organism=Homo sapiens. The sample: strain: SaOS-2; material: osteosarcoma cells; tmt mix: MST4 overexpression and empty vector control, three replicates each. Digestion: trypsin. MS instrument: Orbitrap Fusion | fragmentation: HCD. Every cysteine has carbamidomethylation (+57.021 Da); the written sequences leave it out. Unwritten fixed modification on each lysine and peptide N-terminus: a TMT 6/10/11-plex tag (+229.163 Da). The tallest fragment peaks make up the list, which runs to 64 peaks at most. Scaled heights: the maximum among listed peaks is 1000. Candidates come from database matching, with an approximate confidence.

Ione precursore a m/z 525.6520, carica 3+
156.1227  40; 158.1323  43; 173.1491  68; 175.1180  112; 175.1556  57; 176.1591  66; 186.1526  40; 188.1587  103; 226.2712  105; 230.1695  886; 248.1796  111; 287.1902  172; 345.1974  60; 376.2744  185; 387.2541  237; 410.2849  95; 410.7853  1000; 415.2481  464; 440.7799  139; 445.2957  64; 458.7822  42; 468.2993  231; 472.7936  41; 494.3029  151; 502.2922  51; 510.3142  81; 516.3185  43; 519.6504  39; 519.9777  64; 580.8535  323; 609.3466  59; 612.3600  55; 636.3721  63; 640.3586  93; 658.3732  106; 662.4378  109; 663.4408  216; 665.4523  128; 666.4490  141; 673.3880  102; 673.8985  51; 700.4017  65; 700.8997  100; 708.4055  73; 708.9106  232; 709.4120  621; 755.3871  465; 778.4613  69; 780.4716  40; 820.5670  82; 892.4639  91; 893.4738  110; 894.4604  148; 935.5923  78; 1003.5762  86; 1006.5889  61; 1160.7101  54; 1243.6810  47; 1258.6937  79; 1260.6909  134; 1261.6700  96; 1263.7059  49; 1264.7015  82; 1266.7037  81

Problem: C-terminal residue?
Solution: Lysine, symbol K.

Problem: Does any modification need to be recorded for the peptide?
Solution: Yes, it carries deamidation on N5.

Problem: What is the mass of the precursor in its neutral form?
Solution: Computed: 1573.934 Da. Method: (m/z − 1.00728) × 3.

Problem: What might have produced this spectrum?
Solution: GQPQN(deam)SKK
Posterior probability: 0.95
Lower-ranked matches: nothing close

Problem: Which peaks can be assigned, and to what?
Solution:
230.17 → cleaved tag
287.19 → b1+
376.27 → y1+
387.25 → a2+
410.79 → y3++
415.25 → b2+
468.30 → y4++
519.65 → prec-H2O+++
519.98 → prec-NH3+++
580.85 → y6++
636.37 → y7-NH3++
640.36 → b4+
755.39 → b5+
820.57 → y3+
935.59 → y4+
1160.71 → y6+

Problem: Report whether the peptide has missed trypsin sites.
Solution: missed=1; after K7.

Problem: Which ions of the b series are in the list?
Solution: b1, b2, b4 and b5.